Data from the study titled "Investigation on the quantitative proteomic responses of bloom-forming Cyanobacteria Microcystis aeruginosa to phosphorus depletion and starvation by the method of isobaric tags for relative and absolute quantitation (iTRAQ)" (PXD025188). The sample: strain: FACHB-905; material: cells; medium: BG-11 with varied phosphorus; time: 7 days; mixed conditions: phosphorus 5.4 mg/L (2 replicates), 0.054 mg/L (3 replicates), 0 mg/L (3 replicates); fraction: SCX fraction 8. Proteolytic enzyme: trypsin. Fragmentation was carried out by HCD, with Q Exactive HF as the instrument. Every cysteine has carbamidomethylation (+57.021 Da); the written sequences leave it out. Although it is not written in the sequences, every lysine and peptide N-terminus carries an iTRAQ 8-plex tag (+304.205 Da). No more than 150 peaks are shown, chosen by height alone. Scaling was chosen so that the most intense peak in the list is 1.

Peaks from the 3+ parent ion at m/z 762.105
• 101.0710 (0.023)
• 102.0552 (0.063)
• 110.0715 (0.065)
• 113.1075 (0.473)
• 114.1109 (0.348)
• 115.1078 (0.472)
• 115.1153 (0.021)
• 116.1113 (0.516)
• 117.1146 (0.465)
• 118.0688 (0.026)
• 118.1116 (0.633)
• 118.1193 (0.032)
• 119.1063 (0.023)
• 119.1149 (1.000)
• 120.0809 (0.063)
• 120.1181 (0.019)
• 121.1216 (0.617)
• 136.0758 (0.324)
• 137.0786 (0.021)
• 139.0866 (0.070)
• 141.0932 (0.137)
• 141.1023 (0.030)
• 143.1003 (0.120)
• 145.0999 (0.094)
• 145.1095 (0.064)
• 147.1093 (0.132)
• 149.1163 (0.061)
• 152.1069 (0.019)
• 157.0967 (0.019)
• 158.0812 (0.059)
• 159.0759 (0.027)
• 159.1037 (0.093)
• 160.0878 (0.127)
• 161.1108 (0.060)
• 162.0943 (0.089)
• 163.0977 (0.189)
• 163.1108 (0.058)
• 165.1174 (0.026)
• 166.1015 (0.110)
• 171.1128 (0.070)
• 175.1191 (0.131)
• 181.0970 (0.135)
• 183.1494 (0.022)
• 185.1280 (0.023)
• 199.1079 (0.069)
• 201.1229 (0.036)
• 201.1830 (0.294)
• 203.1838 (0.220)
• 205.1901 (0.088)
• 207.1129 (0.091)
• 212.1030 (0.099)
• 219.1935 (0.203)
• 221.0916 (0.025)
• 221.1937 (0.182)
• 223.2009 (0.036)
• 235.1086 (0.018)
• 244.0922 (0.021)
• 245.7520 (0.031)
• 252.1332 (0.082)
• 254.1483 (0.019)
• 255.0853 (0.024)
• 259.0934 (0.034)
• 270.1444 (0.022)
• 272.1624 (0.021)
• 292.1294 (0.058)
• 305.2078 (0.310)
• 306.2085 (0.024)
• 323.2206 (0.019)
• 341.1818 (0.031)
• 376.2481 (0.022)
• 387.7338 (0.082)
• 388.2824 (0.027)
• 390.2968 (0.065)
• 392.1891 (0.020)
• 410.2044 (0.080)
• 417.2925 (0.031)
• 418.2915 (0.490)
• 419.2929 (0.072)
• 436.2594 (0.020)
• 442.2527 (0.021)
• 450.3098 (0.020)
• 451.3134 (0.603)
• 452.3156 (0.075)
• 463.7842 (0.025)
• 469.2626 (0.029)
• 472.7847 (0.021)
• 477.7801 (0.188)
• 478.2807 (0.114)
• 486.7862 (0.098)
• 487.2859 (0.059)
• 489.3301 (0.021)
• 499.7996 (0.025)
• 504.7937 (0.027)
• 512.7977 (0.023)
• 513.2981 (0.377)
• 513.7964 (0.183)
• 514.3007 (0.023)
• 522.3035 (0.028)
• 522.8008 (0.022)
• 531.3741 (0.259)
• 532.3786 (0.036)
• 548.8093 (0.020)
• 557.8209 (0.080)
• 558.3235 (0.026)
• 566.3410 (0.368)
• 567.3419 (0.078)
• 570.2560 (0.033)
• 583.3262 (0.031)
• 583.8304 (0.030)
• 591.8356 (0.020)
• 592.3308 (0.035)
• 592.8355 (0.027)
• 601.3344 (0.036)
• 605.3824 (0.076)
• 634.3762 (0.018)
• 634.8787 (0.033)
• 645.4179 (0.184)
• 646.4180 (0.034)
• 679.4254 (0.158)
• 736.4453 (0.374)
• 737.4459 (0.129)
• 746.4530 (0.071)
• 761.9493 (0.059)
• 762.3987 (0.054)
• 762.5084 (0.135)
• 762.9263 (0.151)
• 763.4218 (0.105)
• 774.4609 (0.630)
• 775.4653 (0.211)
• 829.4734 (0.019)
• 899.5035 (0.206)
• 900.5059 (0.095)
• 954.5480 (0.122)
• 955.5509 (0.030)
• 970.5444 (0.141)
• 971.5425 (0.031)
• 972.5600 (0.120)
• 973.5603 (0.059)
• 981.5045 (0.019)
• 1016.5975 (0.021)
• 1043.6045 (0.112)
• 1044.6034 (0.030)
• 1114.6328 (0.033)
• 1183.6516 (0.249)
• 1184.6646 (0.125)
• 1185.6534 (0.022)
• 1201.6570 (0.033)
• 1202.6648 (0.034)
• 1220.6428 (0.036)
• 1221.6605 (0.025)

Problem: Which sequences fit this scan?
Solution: IINEPTAASLAYGLDK - secure, 99%

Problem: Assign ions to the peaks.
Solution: reporter at 119.1149 | reporter at 118.1116 | b4 at 774.4609 | reporter at 121.1216 | y1 at 451.3134 | reporter at 116.1113 | b1 at 418.2915 | reporter at 113.1075 | reporter at 115.1078 | reporter at 117.1146 | y4 at 736.4453 | y2 at 566.3410 | reporter at 114.1109 | imm(Y) at 136.0758 | whole tag at 305.2078 | b2 at 531.3741 | b9-H2O at 1183.6516 | b4 isotope at 775.4653 | y5 at 899.5035 | b3 at 645.4179 | y3 at 679.4254 | y6 at 970.5444 | PT-H2O internal at 181.0970 | y4 isotope at 737.4459 | b9-H2O isotope at 1184.6646 | b6-H2O at 954.5480 | b6 at 972.5600 | b7 at 1043.6045 | y5 isotope at 900.5059 | PTA-H2O internal at 252.1332 | y2 isotope at 567.3419 | y1 isotope at 452.3156 | b1 isotope at 419.2929 | GL internal at 171.1128 | PT internal at 199.1079 | a1 at 390.2968 | imm(E) at 102.0552 | b6 isotope at 973.5603 | AYG internal at 292.1294 | SL internal at 201.1229 | b2 isotope at 532.3786 | b9 isotope at 1202.6648 | b3 isotope at 646.4180 | b8 at 1114.6328 | b9 at 1201.6570 | reporter at 118.1193 | y6 isotope at 971.5425 | PTAA internal at 341.1818 | b7 isotope at 1044.6034 | b6-H2O isotope at 955.5509 | AS internal at 159.0759 | YG internal at 221.0916 | whole tag isotope at 306.2085 | reporter at 119.1063 | LA internal at 185.1280 | PTA internal at 270.1444 | imm(Y) isotope at 137.0786 | NE internal at 244.0922 | reporter at 115.1153 | reporter at 120.1181

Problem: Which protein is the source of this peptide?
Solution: Chaperone protein DnaK (dnaK, B0JTZ6), residues 168 to 183.

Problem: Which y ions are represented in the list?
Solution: y1, y2, y3, y4, y5 and y6.

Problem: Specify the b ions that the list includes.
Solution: b1, b2, b3, b4, b6, b7, b8 and b9.